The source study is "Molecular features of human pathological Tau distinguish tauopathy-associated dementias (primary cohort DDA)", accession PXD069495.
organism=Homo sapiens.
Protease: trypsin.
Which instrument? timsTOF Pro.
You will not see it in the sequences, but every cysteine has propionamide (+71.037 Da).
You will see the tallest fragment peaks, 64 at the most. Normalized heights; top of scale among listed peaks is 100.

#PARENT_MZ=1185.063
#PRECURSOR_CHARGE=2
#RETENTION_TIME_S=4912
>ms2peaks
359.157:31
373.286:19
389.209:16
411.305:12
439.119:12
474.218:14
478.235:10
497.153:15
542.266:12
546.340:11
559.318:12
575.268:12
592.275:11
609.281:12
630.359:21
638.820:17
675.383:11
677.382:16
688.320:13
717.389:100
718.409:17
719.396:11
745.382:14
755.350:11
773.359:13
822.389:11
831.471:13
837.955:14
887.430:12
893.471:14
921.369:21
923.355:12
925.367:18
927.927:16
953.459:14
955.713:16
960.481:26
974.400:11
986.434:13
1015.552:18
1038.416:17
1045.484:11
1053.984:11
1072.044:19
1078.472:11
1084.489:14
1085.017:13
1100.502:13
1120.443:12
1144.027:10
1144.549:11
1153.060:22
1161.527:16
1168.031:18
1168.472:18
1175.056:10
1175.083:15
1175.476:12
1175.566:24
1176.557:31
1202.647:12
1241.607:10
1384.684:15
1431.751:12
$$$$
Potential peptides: {"TM(+15.99)MACGGSIQTSVNALSADVLGR": "unlikely, 30%", "TMM(+15.99)ACGGSIQTSVNALSADVLGR": "unlikely, 30%"}
Precursor neutral mass: 2368.111 Da
Assigned peaks under the best match:
717.389 y7
1176.557 p-NH3²⁺
1153.060 p-CH4SO²⁺
630.359 y6
921.369 b9-H2O
1015.552 y10
1168.472 b11
559.318 y5